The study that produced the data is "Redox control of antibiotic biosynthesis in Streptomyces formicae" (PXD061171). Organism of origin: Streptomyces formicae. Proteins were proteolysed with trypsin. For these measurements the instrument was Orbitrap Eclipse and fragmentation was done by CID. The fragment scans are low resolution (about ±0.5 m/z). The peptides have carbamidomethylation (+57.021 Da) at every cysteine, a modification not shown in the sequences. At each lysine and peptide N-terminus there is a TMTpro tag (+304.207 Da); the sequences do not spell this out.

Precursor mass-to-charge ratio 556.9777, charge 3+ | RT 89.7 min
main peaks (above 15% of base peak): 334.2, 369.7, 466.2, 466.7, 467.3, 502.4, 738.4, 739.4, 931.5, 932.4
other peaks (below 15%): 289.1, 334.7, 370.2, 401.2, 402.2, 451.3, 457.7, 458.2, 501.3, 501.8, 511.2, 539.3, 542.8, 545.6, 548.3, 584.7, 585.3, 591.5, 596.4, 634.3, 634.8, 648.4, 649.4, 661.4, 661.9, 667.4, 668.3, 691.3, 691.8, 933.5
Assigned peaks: {"289.1": "y2", "334.2": "b3++", "369.7": "b4++", "402.2": "y3", "466.7": "y7++", "501.3": "y4", "501.8": "y8++", "511.2": "b6++", "585.3": "b7++", "596.4": "b2", "634.8": "b8++", "648.4": "y5", "667.4": "b3", "668.3": "b3 isotope", "691.3": "b9++", "738.4": "b4", "739.4": "b4 isotope", "931.5": "y7"}
Candidates, best first:
* QYAAPWFVLNR (prob. 0.99)
Mods: only the fixed ones
Formula: C74[13C]7H118N18[15N]2O18
Calculated mass: 1667.9109 Da
Mass error: +0.3 ppm
Matched intensity: 57%
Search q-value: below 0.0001
Protein: Putative sugar transporter sugar binding protein (KY5_5359, A0A291QFS3)
Species: Streptomyces formicae